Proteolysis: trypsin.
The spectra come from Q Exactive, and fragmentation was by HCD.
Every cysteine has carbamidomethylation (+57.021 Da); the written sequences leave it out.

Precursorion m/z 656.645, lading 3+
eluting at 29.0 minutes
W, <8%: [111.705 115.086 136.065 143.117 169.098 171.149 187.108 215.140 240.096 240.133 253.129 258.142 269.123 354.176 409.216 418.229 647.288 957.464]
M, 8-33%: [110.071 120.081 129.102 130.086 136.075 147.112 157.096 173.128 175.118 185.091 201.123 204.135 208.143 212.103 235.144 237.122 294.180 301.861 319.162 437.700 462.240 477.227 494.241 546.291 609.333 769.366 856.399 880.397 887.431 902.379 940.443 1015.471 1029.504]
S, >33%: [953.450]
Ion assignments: {"y8": 953.450, "Y immonium": 136.075, "y8^2+": 477.227, "y7": 856.399, "y1": 175.118, "H immonium": 110.071, "a2": 173.128, "y6": 769.366, "b9": 902.379, "y5": 609.333, "b10": 1015.471, "internal-PS": 185.091, "b2": 201.123, "internal-PS-28": 157.096, "internal-SV-18": 169.098, "y3": 409.216, "internal-SV": 187.108}
Likeliest peptide: ISVM[+15.9949]GHGM[+15.9949]GIPSCSIYAR - fairly high, 90%
Mods: oxidation on M4 and oxidation on M8; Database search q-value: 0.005; Observed mass: 1966.913 Da